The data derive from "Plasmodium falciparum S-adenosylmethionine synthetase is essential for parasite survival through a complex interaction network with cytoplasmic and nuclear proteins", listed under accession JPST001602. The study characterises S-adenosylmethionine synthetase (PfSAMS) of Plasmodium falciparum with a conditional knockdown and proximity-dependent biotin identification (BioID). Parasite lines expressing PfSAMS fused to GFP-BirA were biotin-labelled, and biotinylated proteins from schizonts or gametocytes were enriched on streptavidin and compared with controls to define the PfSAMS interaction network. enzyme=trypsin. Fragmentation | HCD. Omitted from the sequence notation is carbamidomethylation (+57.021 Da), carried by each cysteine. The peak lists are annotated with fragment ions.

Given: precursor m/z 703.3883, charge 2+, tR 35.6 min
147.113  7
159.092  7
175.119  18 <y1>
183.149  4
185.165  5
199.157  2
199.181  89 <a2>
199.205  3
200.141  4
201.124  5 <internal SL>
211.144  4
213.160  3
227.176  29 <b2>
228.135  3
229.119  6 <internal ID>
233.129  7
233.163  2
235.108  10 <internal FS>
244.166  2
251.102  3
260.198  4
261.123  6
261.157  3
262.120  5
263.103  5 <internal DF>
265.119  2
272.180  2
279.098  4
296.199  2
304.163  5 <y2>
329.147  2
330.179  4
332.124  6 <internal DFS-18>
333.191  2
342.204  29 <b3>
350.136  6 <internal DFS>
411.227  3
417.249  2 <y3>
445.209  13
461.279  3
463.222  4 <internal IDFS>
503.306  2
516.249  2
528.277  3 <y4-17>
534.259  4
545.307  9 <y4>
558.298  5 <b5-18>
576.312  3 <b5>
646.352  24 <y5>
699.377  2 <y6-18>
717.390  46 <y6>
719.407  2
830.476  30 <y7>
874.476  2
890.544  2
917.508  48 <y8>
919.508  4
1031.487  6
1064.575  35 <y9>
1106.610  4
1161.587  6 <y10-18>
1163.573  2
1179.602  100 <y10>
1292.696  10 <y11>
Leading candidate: IIDFSLATQIER
Posterior probability: 99%
PTMs: none; Calculated monoisotopic mass: 1404.7613 Da; Share of listed intensity explained: 79%; Precursor neutral mass: 1404.762 Da; Residues the ladder does not order: none